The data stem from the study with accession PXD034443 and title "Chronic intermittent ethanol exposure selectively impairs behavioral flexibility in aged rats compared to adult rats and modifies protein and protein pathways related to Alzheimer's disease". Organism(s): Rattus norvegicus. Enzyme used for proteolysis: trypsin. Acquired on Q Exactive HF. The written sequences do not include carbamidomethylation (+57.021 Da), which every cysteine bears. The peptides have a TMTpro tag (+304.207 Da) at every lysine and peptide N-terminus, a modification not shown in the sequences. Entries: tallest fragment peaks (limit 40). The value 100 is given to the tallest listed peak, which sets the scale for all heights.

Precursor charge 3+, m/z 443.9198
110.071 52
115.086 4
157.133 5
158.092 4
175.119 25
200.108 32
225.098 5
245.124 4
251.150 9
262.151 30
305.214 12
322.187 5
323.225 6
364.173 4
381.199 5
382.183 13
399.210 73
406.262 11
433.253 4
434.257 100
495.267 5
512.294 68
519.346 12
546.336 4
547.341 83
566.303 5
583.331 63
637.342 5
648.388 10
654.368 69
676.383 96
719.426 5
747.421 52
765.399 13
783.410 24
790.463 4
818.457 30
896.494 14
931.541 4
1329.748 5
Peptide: ELEAALHSR
How sure: 0.99
Molecular formula: C51[13C]7H97N15[15N]2O18
Precursor mass error: +0.2 ppm
Cleavages seen: 8 of 8
Order not fixed by the main ion series: none
Interpreted peaks: 175.119 is y1; 262.151 is y2; 399.210 is y3; 200.108 is y3^2; 512.294 is y4; 583.331 is y5; 654.368 is y6; 783.410 is y7; 896.494 is y8; 434.257 is b1; 547.341 is b2; 676.383 is b3; 747.421 is b4; 818.457 is b5; 931.541 is b6; 158.092 is y1-NH3; 245.124 is y2-NH3; 381.199 is y3-H2O; 382.183 is y3-NH3; 495.267 is y4-NH3; 566.303 is y5-NH3; 637.342 is y6-NH3; 765.399 is y7-H2O; 406.262 is a1; 519.346 is a2; 648.388 is a3; 719.426 is a4; 790.463 is a5; 1329.748 is parent; 225.098 is internal HS; 251.150 is internal LH; 322.187 is internal ALH; 110.071 is immonium H; 305.214 is tag ion